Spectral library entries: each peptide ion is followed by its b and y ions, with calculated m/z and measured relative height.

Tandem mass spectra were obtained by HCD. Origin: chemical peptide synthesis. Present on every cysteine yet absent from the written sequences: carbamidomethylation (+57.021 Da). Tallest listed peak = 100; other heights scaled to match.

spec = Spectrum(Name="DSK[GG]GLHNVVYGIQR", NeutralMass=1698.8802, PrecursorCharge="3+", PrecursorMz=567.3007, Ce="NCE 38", mz_values=[175.119, 203.066, 303.178, 318.677, 376.688, 416.262, 433.709, 445.204, 473.283, 483.244, 543.296, 615.310, 628.349, 636.346, 735.415, 749.418, 752.369, 834.483, 866.411, 948.526, 965.480, 1064.548, 1085.585, 1255.691], intensity_values=[14, 5, 6, 1, 9, 5, 4, 4, 45, 2, 9, 1, 3, 100, 52, 3, 6, 18, 5, 25, 4, 1, 5, 2], assignment=["y1", "b2", "y2", "y5++", "b6++", "y3", "b7++", "b3", "y4", "b8++", "y9++", "b5", "y11++", "y5", "y6", "y12++", "b6", "y7", "b7", "y8", "b8", "b9", "y9", "y11"])

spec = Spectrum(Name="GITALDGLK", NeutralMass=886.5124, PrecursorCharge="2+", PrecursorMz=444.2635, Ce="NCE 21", mz_values=[147.113, 171.113, 272.160, 317.218, 343.198, 359.211, 432.245, 545.329, 616.366, 717.414], intensity_values=[2, 23, 8, 4, 2, 24, 5, 16, 21, 100], assignment=["y1", "b2", "b3", "y3", "b4", "y7++", "y4", "y5", "y6", "y7"])

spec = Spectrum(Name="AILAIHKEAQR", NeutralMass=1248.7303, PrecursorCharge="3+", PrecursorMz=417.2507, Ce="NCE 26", mz_values=[175.119, 185.128, 298.213, 316.180, 374.215, 384.709, 441.251, 476.770, 503.257, 533.312, 589.854, 631.352, 768.411], intensity_values=[3, 31, 4, 2, 3, 25, 16, 28, 5, 100, 4, 6, 4], assignment=["y1", "b2", "b3", "y5++", "y3", "y6++", "y7++", "y8++", "y4", "y9++", "y10++", "y5", "y6"])

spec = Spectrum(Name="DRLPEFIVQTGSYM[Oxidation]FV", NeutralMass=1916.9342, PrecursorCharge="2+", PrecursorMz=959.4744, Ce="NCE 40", mz_values=[118.086, 265.155, 272.135, 385.219, 412.190, 482.272, 485.771, 575.253, 611.315, 628.835, 758.383, 871.467, 970.536, 1098.594, 1199.642, 1256.663, 1343.695], intensity_values=[5, 44, 50, 32, 24, 4, 3, 4, 62, 2, 76, 100, 79, 43, 5, 6, 13], assignment=["y1", "y2", "b2", "b3", "y3", "b4", "b8++", "y4", "b5", "b11++", "b6", "b7", "b8", "b9", "b10", "b11", "b12"])

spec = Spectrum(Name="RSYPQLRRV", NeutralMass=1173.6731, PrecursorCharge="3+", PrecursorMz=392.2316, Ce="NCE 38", mz_values=[244.140, 274.187, 384.746, 407.204, 451.254, 466.277, 504.257, 509.793, 632.315, 745.399, 768.484], intensity_values=[34, 8, 13, 100, 6, 5, 6, 14, 8, 4, 3], assignment=["b2", "y2", "y6++", "b3", "b7++", "y7++", "b4", "y8++", "b5", "b6", "y6"])

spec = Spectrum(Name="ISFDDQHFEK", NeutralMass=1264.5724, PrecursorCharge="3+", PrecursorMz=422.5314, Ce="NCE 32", mz_values=[147.113, 201.123, 276.155, 280.645, 344.674, 402.188, 423.224, 459.701, 533.235, 560.283, 576.751, 688.341, 803.368, 918.395, 1065.464], intensity_values=[30, 19, 14, 1, 2, 10, 41, 21, 21, 29, 10, 20, 37, 100, 3], assignment=["y1", "b2", "y2", "y4++", "y5++", "y6++", "y3", "y7++", "y8++", "y4", "y9++", "y5", "y6", "y7", "y8"])

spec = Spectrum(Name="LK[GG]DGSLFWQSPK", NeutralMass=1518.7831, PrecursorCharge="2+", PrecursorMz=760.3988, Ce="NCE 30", mz_values=[147.113, 244.166, 331.198, 356.229, 453.248, 459.256, 471.256, 528.278, 615.310, 638.820, 645.336, 703.857, 728.394, 792.404, 875.462, 905.488, 992.520, 1049.542, 1061.542, 1164.568, 1189.600, 1276.632, 1406.706], intensity_values=[5, 25, 30, 21, 2, 12, 15, 2, 6, 1, 24, 40, 6, 24, 8, 10, 9, 35, 4, 100, 4, 4, 2], assignment=["y1", "y2", "y3", "b2", "y7++", "y4", "b3", "b4", "b5", "b10++", "y5", "y11++", "b6", "y6", "b7", "y7", "y8", "y9", "b8", "y10", "b9", "b10", "y11"])

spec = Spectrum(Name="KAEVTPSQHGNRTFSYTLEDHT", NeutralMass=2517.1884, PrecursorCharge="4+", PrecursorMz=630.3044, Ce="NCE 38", mz_values=[120.066, 200.139, 257.124, 358.167, 372.151, 428.250, 501.194, 529.298, 614.278, 663.973, 713.383, 715.326, 770.855, 839.384, 841.441, 946.930, 965.421, 995.456], intensity_values=[36, 24, 100, 12, 52, 18, 27, 55, 27, 24, 15, 24, 48, 27, 21, 15, 18, 27], assignment=["y1", "b2", "y2", "y6++", "y3", "b4", "y4", "b5", "y5", "y17+++", "b7", "y6", "y13++", "y14++", "b8", "y16++", "y8", "y17++"])

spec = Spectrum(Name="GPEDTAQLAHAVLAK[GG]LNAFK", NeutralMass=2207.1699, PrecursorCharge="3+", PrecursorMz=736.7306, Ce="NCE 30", mz_values=[147.113, 155.081, 284.124, 365.218, 399.151, 500.199, 546.259, 592.345, 595.794, 663.388, 698.907, 755.449, 819.478, 834.483, 854.996, 905.520, 963.034, 1027.555, 1117.673], intensity_values=[26, 55, 35, 10, 26, 13, 25, 19, 11, 16, 17, 13, 19, 25, 66, 100, 81, 97, 26], assignment=["y1", "b2", "b3", "y3", "b4", "b5", "b11++", "y5", "b12++", "y11++", "y12++", "y13++", "y14++", "y6", "y15++", "y7", "y17++", "y18++", "y9"])

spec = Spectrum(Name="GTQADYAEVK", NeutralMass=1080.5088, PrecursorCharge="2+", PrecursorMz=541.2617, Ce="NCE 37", mz_values=[147.113, 159.076, 246.181, 287.135, 305.166, 358.172, 375.224, 446.261, 609.324, 724.351, 795.388, 923.447], intensity_values=[57, 36, 100, 13, 3, 6, 28, 62, 68, 65, 84, 15], assignment=["y1", "b2", "y2", "b3", "y5++", "b4", "y3", "y4", "y5", "y6", "y7", "y8"])

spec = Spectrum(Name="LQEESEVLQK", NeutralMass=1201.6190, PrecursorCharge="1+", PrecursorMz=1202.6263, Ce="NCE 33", mz_values=[147.113, 242.150, 275.171, 371.193, 388.255, 487.324, 500.235, 587.267, 616.366, 703.398, 716.310, 815.378, 832.441, 928.462, 961.484, 1056.521], intensity_values=[12, 77, 31, 53, 100, 93, 35, 28, 25, 56, 89, 92, 39, 43, 36, 25], assignment=["y1", "b2", "y2", "b3", "y3", "y4", "b4", "b5", "y5", "y6", "b6", "b7", "y7", "b8", "y8", "b9"])

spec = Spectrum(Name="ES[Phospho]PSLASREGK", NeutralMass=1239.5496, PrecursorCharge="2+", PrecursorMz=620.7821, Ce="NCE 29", mz_values=[147.113, 204.134, 297.048, 333.177, 380.719, 472.762, 489.278, 556.261, 576.310, 647.347, 760.431, 847.463, 944.516], intensity_values=[13, 19, 10, 3, 3, 100, 8, 8, 47, 86, 29, 29, 20], assignment=["y1", "y2", "b2", "y3", "y7++", "y9++", "y4", "y10++", "y5", "y6", "y7", "y8", "y9"])

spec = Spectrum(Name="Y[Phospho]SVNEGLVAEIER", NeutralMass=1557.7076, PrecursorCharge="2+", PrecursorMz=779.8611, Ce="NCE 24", mz_values=[175.119, 304.162, 331.069, 417.246, 430.137, 544.180, 546.288, 565.296, 614.830, 617.325, 658.346, 673.223, 716.394, 730.244, 829.478, 843.328, 886.499, 942.397, 1013.434, 1015.542, 1129.585, 1142.477, 1228.653, 1255.561, 1384.603], intensity_values=[10, 24, 17, 25, 9, 17, 32, 5, 15, 100, 1, 37, 83, 6, 20, 17, 93, 17, 7, 44, 75, 6, 6, 4, 2], assignment=["y1", "y2", "b2", "y3", "b3", "b4", "y4", "y10++", "y11++", "y5", "y12++", "b5", "y6", "b6", "y7", "b7", "y8", "b8", "b9", "y9", "y10", "b10", "y11", "b11", "b12"])

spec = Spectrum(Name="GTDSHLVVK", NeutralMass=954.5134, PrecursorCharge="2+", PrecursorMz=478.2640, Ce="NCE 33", mz_values=[147.113, 159.076, 246.181, 274.103, 298.200, 341.716, 345.250, 399.229, 449.753, 458.334, 498.194, 595.393, 611.278, 682.425, 710.347, 797.452, 809.415], intensity_values=[100, 21, 52, 2, 8, 12, 20, 16, 13, 16, 26, 14, 57, 8, 58, 27, 17], assignment=["y1", "b2", "y2", "b3", "y5++", "y6++", "y3", "y7++", "y8++", "y4", "b5", "y5", "b6", "y6", "b7", "y7", "b8"])